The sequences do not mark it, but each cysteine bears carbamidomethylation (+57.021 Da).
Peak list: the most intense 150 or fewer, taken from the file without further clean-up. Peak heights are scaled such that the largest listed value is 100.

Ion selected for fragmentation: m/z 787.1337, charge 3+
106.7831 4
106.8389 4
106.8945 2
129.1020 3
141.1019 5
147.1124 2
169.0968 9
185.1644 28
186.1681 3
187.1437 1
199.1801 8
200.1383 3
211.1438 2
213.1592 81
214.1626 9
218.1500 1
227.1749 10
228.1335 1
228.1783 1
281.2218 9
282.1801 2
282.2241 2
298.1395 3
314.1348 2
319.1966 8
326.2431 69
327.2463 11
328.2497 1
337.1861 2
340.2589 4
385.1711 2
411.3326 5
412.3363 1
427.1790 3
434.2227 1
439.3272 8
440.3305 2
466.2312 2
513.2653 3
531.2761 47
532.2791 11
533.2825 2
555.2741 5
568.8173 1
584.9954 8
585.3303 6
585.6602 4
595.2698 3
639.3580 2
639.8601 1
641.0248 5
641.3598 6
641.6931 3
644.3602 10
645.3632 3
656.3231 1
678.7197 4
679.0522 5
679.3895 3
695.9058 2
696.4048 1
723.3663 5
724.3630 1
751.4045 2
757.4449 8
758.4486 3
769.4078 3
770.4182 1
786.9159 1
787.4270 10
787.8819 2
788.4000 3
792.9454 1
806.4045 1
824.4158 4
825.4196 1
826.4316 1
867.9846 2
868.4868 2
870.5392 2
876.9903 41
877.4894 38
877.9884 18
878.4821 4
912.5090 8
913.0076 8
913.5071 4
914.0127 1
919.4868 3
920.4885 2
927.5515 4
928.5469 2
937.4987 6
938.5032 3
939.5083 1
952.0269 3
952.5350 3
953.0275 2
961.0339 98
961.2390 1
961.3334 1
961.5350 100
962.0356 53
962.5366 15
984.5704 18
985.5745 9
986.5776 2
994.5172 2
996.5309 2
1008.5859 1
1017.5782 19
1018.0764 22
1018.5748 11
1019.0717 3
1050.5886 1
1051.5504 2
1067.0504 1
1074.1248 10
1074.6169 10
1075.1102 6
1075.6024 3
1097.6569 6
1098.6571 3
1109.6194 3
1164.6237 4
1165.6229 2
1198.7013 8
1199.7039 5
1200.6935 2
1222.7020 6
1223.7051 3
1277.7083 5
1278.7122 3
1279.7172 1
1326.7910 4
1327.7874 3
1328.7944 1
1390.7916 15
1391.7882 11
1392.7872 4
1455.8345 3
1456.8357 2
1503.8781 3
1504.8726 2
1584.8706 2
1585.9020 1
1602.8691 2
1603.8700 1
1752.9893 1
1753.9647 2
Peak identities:
- 147.1124: y1 +K
- 218.1500: y2 +A
- 319.1966: y3 +T
- 434.2227: y4 +D
- 531.2761: y5 +P
- 644.3602: y6 +I
- 757.4449: y7 +I
- 927.5515: y9 +GI
- 984.5704: y10 +G
- 1097.6569: y11 +I
- 1198.7013: y12 +T
- 1326.7910: y13 +K
- 1455.8345: y14 +E
- 1584.8706: y15 +E
- 792.9454: y15++
- 876.9903: y17++ +PA
- 912.5090: y18++ +A
- 961.0339: y19++ +P
- 1017.5782: y20++ +L
- 678.7197: y20+++
- 1074.1248: y21++ +I
- 213.1592: b2 +VL
- 326.2431: b3 +I
- 439.3272: b4 +L
- 129.1020: y1-H2O
- 200.1383: y2-H2O
- 513.2653: y5-H2O
- 867.9846: y17-H2O++
- 952.0269: y19-H2O++
- 1585.9020: b16-NH3
- 185.1644: a2
- 411.3326: a4
- 141.1019: int. PA-CO
- 169.0968: int. PA
- 199.1801: int. LI-CO
- 211.1438: int. LP
- 227.1749: int. LI
- 228.1335: int. IGG
- 282.1801: int. LPA
- 298.1395: int. PAE
- 314.1348: int. PDT
- 337.1861: int. PAPA
- 340.2589: int. LIL
- 385.1711: int. PDTA
- 427.1790: int. PAEE
- 466.2312: int. PAPAE
- 555.2741: int. PAEEK
- 595.2698: int. PAPAEE
- 656.3231: int. PAEEKT
- 186.1681: a2 isotope
- 214.1626: b2 isotope
- 228.1783: int. LI isotope
- 327.2463: b3 isotope
- 328.2497: b3 2nd isotope
- 412.3363: a4 isotope
- 440.3305: b4 isotope
- 532.2791: y5 isotope
- 533.2825: y5 2nd isotope
- 645.3632: y6 isotope
- 679.0522: y20+++ isotope
- 679.3895: y20+++ 2nd isotope
- 758.4486: y7 isotope
- 868.4868: y17-H2O++ isotope
- 877.4894: y17++ isotope
- 877.9884: y17++ 2nd isotope
- 878.4821: y17++ 3rd isotope
- 913.0076: y18++ isotope
- 913.5071: y18++ 2nd isotope
- 914.0127: y18++ 3rd isotope
- 928.5469: y9 isotope
- 952.5350: y19-H2O++ isotope
- 961.5350: y19++ isotope
- 962.0356: y19++ 2nd isotope
- 962.5366: y19++ 3rd isotope
- 985.5745: y10 isotope
- 986.5776: y10 2nd isotope
- 1018.0764: y20++ isotope
- 1018.5748: y20++ 2nd isotope
- 1019.0717: y20++ 3rd isotope
- 1074.6169: y21++ isotope
- 1075.1102: y21++ 2nd isotope
- 1075.6024: y21++ 3rd isotope
- 1098.6571: y11 isotope
- 1199.7039: y12 isotope
- 1327.7874: y13 isotope
- 1328.7944: y13 2nd isotope
- 1456.8357: y14 isotope
Plausible peptides:
* VLILPAPAEEKTIGGIIIPDTAK (confidence 99%)
Molecular formula: C109H187N25O32 | Calculated mass: 2358.3774 Da | Error: +0.8 ppm | Bonds covered: 19 of 22 | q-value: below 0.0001 | Precursor neutral mass: 2358.379 Da | Residues whose order the peaks leave open: V1-L2, P7-A8, G15-I16

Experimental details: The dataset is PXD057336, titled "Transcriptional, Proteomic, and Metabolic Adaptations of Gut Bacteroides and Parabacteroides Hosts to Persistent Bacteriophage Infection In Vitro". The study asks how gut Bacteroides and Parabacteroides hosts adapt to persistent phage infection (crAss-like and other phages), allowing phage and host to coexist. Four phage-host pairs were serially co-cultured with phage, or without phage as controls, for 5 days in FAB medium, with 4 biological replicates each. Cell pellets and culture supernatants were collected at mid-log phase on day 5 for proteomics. Cleavage enzyme: trypsin. Recorded with HCD fragmentation (instrument: Orbitrap Exploris 480).